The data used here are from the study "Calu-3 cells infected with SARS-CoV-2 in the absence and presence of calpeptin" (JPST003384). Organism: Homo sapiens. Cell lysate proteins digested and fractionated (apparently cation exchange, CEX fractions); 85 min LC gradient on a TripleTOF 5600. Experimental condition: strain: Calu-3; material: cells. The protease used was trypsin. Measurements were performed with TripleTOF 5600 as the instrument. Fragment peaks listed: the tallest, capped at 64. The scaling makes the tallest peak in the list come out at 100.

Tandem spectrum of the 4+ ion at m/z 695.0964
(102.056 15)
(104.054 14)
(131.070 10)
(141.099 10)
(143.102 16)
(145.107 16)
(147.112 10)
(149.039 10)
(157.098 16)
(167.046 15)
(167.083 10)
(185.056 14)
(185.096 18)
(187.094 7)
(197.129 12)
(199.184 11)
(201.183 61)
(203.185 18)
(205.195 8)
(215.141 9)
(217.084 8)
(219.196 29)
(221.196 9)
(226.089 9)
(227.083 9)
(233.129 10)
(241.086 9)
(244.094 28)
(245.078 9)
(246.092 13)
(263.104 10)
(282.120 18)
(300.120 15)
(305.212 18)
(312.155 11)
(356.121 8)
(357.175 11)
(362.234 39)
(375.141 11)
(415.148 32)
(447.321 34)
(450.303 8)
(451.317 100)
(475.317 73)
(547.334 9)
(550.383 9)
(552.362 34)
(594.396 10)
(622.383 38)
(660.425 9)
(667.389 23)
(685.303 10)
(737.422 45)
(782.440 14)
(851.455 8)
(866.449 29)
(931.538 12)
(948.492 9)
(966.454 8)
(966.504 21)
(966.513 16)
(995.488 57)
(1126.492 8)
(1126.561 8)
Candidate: [iTRAQ8plex]-GLFDEEMNEILTDPSDDTK[iTRAQ8plex] - 99%
Calculated monoisotopic mass: 2776.3574 Da
Error: -0.3 ppm
Backbone bonds with an ion: 10 of 18
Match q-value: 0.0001
Source protein: Plectin (PLEC, Q15149)
Taxon: Homo sapiens
Observed mass: 2776.356 Da
Residues the ladder does not order: M7-D13, P14-D16
Identified fragments:
mz,ion
102.056,imm(E)
104.054,imm(M)
244.094,internal NE
245.078,internal DE
246.092,internal MN
263.104,internal FD
300.120,internal DPS
305.212,tag ion
357.175,internal NEI
362.234,b1
447.321,a2
451.317,y1
475.317,b2
552.362,y2
594.396,a3
622.383,b3
667.389,y3
737.422,b4
866.449,b5
948.492,y6-H2O
966.504,y6
995.488,b6